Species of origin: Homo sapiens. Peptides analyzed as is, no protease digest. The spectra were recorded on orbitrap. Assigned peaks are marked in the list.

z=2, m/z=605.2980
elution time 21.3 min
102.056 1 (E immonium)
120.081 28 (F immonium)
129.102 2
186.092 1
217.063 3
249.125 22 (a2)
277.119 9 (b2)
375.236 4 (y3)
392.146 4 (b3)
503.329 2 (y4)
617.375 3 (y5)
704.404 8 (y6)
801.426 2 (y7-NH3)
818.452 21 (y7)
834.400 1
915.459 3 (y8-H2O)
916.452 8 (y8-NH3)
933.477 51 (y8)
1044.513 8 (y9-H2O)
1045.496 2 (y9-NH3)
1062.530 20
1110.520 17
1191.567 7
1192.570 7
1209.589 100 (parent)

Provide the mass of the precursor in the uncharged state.
(m/z − 1.00728) × 2 = 1208.581 Da.

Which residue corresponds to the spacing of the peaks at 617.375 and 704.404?
The step is 87.029; serine (S) has residue mass 87.032 and matches it.

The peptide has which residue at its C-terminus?
V (valine).

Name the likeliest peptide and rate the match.
FEDNSNKRTV (prob. 99%)

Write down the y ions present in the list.
y3, y4, y5, y6, y7 and y8.

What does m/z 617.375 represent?
The annotation at m/z 617.375 is y5, which stands for the last 5 residues (NKRTV), charge 1+.